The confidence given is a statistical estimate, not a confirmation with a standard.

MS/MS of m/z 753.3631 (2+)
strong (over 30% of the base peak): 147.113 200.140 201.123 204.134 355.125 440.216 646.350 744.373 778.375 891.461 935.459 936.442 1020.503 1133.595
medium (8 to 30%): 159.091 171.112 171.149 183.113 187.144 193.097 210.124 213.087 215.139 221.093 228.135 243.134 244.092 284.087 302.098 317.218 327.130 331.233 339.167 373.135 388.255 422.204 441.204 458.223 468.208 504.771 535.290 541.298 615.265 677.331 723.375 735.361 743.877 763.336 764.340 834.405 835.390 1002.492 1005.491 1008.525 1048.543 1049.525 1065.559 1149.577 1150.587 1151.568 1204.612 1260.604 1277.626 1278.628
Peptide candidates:
#1 EGDALELTC(+57.02)EAIGK: 99%
Modified residues: carbamidomethylation on C9
Formula: C62H104N16O25S
Precursor error: +2.5 ppm
Intensity explained: 44%
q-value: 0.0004
Protein match: Cell adhesion molecule 1 (CADM1, A0AAA9SW30)
Location: 262-275
Precursor neutral mass: 1504.712 Da
Interpreted peaks: y1 at 147.113, y2 at 204.134, y3 at 317.218, y4 at 388.255, y6 at 677.331, y7 at 778.375, y8 at 891.461, y9 at 1020.503, y10 at 1133.595, b3 at 302.098, b4 at 373.135, b6 at 615.265, y9-H2O at 1002.492, b3-H2O at 284.087, b4-H2O at 355.125, b5-H2O at 468.208, internal IG at 171.112, internal LT-CO at 187.144, internal LT at 215.139, internal LE at 243.134, internal GDA at 244.092

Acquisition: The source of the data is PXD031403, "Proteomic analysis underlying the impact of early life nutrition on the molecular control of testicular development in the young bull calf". Origin (species): Bos taurus. Experimental condition: material: testes parenchyma. For digestion, trypsin was used. The spectra come from Q Exactive, and fragmentation was by HCD.